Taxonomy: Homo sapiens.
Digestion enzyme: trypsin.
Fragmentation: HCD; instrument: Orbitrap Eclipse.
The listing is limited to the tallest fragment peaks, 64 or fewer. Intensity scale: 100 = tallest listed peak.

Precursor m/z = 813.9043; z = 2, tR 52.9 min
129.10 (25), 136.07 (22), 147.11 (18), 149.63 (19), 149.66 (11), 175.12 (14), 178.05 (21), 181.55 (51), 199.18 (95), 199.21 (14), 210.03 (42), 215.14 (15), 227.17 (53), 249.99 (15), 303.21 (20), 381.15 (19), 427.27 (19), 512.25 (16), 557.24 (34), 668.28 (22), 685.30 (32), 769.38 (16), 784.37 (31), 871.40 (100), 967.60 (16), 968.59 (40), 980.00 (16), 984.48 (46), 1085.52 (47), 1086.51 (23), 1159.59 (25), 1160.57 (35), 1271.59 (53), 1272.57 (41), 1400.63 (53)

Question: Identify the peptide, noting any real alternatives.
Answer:
1. LLEGETLSVQC[+57.0215]SYK 99%

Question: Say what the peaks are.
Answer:
| m/z | ion |
|---|---|
| 129.10 | y1-H2O |
| 136.07 | imm. Y |
| 147.11 | y1 |
| 199.18 | a2 |
| 215.14 | int. TL |
| 227.17 | b2 |
| 557.24 | y4 |
| 668.28 | y5-NH3 |
| 685.30 | y5 |
| 784.37 | y6 |
| 871.40 | y7 |
| 984.48 | y8 |
| 1085.52 | y9 |
| 1271.59 | y11 |
| 1400.63 | y12 |

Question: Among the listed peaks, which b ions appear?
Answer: b2.

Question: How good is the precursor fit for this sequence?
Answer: By calculation the m/z is 813.9058, which means an error of -1.9 ppm.

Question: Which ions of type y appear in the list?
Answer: y1, y4, y5, y6, y7, y8, y9, y11 and y12.

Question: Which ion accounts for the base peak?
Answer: That peak, m/z 871.40, is y7: the last 7 residues (SVQCSYK), charge 1+.